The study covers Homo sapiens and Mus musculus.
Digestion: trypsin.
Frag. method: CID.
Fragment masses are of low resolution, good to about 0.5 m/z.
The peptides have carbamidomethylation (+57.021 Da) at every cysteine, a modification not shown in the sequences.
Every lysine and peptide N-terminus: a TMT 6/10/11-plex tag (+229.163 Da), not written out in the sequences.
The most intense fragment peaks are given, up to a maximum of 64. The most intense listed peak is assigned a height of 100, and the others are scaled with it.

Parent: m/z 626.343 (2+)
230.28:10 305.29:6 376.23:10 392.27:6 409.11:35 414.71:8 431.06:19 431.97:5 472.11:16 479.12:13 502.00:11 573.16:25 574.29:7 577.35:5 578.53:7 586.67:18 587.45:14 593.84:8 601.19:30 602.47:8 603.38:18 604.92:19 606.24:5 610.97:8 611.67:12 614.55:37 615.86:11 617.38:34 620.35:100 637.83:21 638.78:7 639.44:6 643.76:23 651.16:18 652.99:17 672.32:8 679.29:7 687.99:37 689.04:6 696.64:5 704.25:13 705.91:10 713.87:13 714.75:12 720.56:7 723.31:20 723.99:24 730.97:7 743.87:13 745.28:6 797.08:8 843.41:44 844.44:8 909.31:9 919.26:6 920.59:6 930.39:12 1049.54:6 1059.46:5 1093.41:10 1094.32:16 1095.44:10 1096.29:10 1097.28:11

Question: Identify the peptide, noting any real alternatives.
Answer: {"LEEIESFR": "fairly confident"}

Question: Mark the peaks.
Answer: b5 = 843.41; y3 = 409.11; parent-H2O++ = 617.38; b3 = 601.19; a3 = 573.16; y5 = 651.16; b2 = 472.11; b6 = 930.39; y7 = 909.31; b5 M+1 = 844.44; a7 = 1049.54; b7-H2O = 1059.46

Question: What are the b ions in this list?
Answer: b2, b3, b5 and b6.